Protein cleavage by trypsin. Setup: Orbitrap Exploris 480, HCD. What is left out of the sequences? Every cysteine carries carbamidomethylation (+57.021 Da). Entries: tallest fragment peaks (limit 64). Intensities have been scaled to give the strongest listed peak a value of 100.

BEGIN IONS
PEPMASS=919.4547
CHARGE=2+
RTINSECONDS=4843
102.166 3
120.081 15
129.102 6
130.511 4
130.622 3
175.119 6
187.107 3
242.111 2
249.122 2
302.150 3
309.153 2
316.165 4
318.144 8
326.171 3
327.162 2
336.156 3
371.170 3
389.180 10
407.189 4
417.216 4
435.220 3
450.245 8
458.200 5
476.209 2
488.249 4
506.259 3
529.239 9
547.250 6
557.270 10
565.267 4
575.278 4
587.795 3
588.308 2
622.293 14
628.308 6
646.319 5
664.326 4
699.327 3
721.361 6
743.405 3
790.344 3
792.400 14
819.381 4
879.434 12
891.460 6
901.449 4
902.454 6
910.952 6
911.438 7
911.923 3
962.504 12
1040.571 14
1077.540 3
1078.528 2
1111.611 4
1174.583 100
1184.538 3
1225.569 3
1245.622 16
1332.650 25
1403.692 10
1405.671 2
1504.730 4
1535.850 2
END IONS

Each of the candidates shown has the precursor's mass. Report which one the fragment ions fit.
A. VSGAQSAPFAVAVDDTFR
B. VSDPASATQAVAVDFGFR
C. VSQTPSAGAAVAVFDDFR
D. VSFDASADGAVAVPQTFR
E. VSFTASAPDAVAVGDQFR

E

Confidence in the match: near certain, 99%
What each peak is: y1 = 175.119; y3 = 450.245; y4 = 565.267; y5 = 622.293; y6 = 721.361; y7 = 792.400; y8 = 891.460; y9 = 962.504; y10 = 1077.540; y11 = 1174.583; y11 2+ = 587.795; y12 = 1245.622; y13 = 1332.650; y14 = 1403.692; y15 = 1504.730; b2 = 187.107; b4 = 435.220; b5 = 506.259; b7 = 664.326; b3-H2O = 316.165; b4-H2O = 417.216; b5-H2O = 488.249; b6-H2O = 575.278; b7-H2O = 646.319; parent-NH3 2+ = 910.952; int FT = 249.122; int SFT-H2O = 318.144; int SFT = 336.156; int SFTA = 407.189; immonium F = 120.081